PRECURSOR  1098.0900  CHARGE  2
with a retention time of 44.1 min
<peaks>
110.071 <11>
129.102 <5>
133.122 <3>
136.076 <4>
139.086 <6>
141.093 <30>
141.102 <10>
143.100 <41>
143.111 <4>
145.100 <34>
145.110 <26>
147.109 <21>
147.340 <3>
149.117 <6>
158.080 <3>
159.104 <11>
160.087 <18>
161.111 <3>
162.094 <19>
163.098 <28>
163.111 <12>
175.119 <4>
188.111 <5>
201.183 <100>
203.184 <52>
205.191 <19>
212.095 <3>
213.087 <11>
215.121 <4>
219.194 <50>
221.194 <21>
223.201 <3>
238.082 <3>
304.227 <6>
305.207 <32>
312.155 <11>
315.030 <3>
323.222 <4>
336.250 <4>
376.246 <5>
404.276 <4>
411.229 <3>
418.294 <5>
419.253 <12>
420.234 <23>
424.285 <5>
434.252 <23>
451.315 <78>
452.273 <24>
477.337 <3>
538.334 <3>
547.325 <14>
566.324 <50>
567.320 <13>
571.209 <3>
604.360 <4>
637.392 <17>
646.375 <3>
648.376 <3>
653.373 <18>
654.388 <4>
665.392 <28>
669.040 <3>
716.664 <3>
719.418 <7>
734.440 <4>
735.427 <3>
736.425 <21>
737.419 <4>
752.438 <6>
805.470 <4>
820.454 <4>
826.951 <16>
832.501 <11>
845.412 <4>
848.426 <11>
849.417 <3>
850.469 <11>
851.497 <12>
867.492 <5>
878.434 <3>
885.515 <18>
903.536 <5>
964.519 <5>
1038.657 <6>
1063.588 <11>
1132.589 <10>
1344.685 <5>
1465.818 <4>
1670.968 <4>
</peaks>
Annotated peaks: y1 +K[iTRAQ8plex] 451.315, y3 +SD 653.373, y4 +V 752.438, y5 +V 851.497, y7 +PD 1063.588, b1 +[iTRAQ8plex]-F 452.273, b2 +N 566.324, b3 +V 665.392, b4 +A 736.425, b5 +N 850.469, b7 +GG 964.519, b9 +PA 1132.589, b11 +PD 1344.685, y4-H2O 734.440, y4-NH3 735.427, b3-NH3 648.376, a1 424.285, a2 538.334, a3 637.392, internal-PDV 312.155
Match: [iTRAQ8plex]-FNVANGGPAPDVVSDK[iTRAQ8plex]
Estimated probability: 0.99
Runners-up: none found
Chemical formula: C83[13C]14H155N25[15N]2O30 | Monoisotopic mass: 2194.1844 Da | Error: -8.6 ppm | Backbone bonds with an ion: 11 of 15 | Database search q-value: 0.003 | Protein's organism: Homo sapiens | Neutral mass: 2194.165 Da | Order not shown by the fragments: P8-A9, P10-D11, S14-D15

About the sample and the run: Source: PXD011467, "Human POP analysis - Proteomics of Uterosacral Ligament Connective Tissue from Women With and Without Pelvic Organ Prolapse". The sample derives from Homo sapiens. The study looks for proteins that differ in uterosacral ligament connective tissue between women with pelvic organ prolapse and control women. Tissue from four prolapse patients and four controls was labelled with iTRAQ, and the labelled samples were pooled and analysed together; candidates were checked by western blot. Conditions of this sample: material: uterosacral ligament connective tissue. Digest: trypsin. Acquisition instrument: Q Exactive.